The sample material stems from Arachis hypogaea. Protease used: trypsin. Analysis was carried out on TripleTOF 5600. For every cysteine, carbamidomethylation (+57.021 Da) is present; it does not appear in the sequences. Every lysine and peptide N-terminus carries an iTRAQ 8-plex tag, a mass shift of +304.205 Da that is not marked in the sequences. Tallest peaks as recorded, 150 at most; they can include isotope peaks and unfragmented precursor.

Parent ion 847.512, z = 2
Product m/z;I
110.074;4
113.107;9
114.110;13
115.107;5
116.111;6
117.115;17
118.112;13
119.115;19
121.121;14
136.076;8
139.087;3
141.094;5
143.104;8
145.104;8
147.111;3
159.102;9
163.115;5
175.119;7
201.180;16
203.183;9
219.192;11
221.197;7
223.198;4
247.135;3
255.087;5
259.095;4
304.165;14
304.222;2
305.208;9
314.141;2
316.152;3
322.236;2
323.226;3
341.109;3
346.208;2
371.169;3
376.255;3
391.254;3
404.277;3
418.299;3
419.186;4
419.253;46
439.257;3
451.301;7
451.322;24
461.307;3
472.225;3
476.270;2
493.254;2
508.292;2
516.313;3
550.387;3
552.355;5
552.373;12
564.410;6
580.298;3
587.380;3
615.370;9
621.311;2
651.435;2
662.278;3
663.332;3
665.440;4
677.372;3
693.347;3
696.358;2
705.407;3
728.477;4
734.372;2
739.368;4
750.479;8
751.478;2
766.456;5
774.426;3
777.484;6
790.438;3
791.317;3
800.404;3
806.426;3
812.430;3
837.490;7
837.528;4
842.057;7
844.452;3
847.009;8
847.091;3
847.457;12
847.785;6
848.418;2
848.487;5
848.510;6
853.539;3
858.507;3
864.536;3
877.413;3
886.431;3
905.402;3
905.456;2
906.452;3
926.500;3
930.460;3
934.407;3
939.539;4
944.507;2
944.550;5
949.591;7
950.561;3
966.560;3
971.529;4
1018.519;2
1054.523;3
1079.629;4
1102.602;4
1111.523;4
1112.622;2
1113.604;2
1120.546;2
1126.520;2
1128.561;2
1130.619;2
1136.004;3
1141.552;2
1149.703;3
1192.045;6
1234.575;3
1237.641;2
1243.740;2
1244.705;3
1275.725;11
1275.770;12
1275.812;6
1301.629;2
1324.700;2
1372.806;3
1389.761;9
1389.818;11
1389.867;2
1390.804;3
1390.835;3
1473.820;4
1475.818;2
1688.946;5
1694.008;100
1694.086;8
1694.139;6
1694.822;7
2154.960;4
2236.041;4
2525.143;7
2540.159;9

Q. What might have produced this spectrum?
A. NPVLESWIK (99%)

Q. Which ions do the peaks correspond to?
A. 419.253 b(1); 451.322 y(1); 119.115 tag reporter; 117.115 tag reporter; 121.121 tag reporter; 118.112 tag reporter; 114.110 tag reporter; 1275.770 y(8); 615.370 b(3); 113.107 tag reporter; 750.479 y(3); 116.111 tag reporter; 564.410 y(2); 115.107 tag reporter; 944.550 b(6); 728.477 b(4); 1079.629 y(6); 837.528 y(4); 516.313 b(2); 391.254 a(1); 966.560 y(5); 587.380 a(3); 1113.604 b(7)-NH3; 1112.622 b(7)-H2O; 1130.619 b(7); 751.478 y(3) M+1